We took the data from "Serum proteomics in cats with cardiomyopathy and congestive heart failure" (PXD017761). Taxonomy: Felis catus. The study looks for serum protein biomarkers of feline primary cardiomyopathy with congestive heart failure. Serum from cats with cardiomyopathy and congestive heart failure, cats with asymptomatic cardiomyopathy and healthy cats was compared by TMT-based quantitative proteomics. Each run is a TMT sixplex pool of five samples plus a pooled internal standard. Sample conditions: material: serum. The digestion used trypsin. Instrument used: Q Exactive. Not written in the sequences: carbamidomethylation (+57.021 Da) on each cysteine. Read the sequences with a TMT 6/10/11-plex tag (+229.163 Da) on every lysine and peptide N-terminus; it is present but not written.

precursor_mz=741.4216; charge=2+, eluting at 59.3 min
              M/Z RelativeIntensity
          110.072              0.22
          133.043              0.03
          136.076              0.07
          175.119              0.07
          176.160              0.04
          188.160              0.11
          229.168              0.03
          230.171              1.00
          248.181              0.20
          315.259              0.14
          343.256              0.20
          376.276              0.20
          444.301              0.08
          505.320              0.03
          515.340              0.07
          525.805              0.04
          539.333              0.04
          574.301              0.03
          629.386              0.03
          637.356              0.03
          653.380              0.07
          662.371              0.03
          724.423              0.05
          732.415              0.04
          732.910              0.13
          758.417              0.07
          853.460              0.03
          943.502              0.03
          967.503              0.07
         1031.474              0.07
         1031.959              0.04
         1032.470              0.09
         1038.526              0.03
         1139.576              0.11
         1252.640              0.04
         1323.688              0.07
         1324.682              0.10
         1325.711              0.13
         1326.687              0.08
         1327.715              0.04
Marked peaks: 376.276 -> y1 +K; 539.333 -> y2 +Y; 653.380 -> y3 +N; 724.423 -> y4 +A; 853.460 -> y5 +E; 967.503 -> y6 +N; 1038.526 -> y7 +A; 1139.576 -> y8 +T; 343.256 -> b1 +I; 444.301 -> b2 +T; 515.340 -> b3 +A; 629.386 -> b4 +N; 758.417 -> b5 +E; 943.502 -> b7 +AN; 315.259 -> a1; 732.415 -> precursor-H2O++; 732.910 -> precursor-NH3++; 136.076 -> imm. Y; 230.171 -> tag ion
Proposed sequence: ITANEANYK [0.99]
Modifications: only the fixed ones; Chemical formula: C60[13C]8H110N14[15N]2O20; Explained intensity: 62%; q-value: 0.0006; Protein match: Alpha-2-macroglobulin (A2M, A0ABI7YCN6); Protein positions: 375-383; Protein's organism: Felis catus; Termini: one end was not made by the enzyme; Order not shown by the fragments: none